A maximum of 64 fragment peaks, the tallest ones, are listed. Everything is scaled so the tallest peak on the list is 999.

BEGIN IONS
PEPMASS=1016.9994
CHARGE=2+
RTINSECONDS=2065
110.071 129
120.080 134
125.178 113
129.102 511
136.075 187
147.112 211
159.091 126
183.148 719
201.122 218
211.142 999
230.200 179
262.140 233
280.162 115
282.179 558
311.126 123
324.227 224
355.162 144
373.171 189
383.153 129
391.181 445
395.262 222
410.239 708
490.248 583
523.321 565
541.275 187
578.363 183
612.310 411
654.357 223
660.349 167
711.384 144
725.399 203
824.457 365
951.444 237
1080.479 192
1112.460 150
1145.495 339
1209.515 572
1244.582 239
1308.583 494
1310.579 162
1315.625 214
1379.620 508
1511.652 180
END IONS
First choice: IPLAQMAVEESGM(+15.99)GIVEDK (confidence 99%)
Precursor error: -0.7 ppm; Intensity explained: 79%; Species: Vibrio cholerae; Neutral mass: 2031.984 Da
Fragment matches:
129.102 → y1-H2O
147.112 → y1
183.148 → a2
211.142 → b2
262.140 → y2
282.179 → PLA internal
324.227 → b3
373.171 → y3-H2O
391.181 → y3
395.262 → b4
410.239 → PLAQ internal
490.248 → y4
523.321 → b5
541.275 → PLAQM internal
612.310 → PLAQMA internal
654.357 → b6
660.349 → y6
725.399 → b7
824.457 → b8
951.444 → y9
1080.479 → y10
1209.515 → y11
1244.582 → y12-CH4SO
1308.583 → y12
1315.625 → y13-CH4SO
1379.620 → y13

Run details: Sample origin: Vibrio cholerae O1 biovar El Tor str. N16961. Experimental condition: material: cell lysate immunoprecipitate; genotype: wild type with SPA-tagged vcdP over-expression plasmid; treatment: anti-FLAG pull-down; medium: LB; time: mid-log phase. Enzymatic digestion was performed using trypsin. How were the spectra acquired? On Q Exactive Plus, using HCD.